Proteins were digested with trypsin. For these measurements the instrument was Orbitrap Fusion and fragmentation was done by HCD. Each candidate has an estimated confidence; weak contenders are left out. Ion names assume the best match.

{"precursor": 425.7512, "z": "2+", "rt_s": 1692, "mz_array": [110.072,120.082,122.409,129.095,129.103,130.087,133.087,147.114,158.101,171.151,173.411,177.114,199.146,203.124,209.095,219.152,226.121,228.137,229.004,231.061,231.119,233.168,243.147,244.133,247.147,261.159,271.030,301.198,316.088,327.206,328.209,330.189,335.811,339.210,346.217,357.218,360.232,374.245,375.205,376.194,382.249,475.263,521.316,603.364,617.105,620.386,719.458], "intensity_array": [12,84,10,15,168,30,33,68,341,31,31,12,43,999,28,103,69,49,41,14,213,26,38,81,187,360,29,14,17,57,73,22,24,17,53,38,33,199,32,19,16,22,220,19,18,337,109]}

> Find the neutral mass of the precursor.
849.488 Da, the result of (m/z minus 1.00728) times 2.

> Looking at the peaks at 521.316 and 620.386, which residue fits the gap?
The distance between the peaks is 99.070, which fits the residue mass of valine (V), 99.068.

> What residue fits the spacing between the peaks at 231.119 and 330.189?
Gap 99.070: valine (V), residue mass 99.068.

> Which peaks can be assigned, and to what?
y1 147.114
y2 261.159
y3 374.245
y4 521.316
y5 620.386
y6 719.458
y6^2 360.232
b2 231.119
b3 330.189
y1-H2O 129.103
y1-NH3 130.087
y2-H2O 243.147
y2-NH3 244.133
y3-NH3 357.218
y5-NH3 603.364
a2 203.124
internal VV-CO 171.151
internal VV 199.146
internal VF-CO 219.152
internal LN 228.137
internal VF 247.147
internal VVF 346.217
internal FLN 375.205
immonium F 120.082

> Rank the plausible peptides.
* MVVFLNK, 99%

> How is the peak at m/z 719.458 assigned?
The ion observed at m/z 719.458 is y6. It represents the last 6 residues (VVFLNK), charge 1+.

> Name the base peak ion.
Peak m/z 203.124 -> a2: the first 2 residues (MV), charge 1+, minus CO.

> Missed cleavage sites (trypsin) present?
No missed cleavages.

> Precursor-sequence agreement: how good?
With a calculated m/z of 425.7464, the error comes to +11.3 ppm.